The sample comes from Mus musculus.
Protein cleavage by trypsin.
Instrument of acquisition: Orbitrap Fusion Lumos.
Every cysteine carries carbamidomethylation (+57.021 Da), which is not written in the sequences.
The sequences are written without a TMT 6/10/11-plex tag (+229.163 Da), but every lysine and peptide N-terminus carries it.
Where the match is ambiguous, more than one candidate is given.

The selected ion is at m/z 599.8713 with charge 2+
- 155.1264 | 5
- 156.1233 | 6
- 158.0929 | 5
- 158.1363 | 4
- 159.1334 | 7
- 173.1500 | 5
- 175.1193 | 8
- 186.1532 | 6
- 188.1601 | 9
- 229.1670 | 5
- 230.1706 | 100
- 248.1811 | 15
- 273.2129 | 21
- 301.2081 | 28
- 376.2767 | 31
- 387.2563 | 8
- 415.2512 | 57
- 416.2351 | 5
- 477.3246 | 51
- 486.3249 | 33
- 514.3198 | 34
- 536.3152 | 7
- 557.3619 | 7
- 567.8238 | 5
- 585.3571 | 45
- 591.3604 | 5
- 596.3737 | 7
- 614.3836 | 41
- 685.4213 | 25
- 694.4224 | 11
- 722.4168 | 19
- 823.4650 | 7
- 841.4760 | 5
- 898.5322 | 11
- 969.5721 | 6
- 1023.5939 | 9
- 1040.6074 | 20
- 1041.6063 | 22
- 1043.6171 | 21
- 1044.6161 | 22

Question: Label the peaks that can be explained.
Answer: 376.2767 -> y1 +K; 477.3246 -> y2 +T; 614.3836 -> y3 +H; 685.4213 -> y4 +A; 898.5322 -> y6 +NV; 301.2081 -> b1 +A; 415.2512 -> b2 +N; 514.3198 -> b3 +V; 585.3571 -> b4 +A; 722.4168 -> b5 +H; 823.4650 -> b6 +T; 596.3737 -> y3-H2O; 273.2129 -> a1; 387.2563 -> a2; 486.3249 -> a3; 557.3619 -> a4; 694.4224 -> a5; 591.3604 -> precursor-NH3^2; 230.1706 -> tag ion

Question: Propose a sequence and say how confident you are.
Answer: ANVAHTK (99%)

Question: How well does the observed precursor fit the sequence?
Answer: Using the theoretical m/z of 599.8691, one obtains an error of +3.7 ppm.

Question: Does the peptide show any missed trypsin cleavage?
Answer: None present.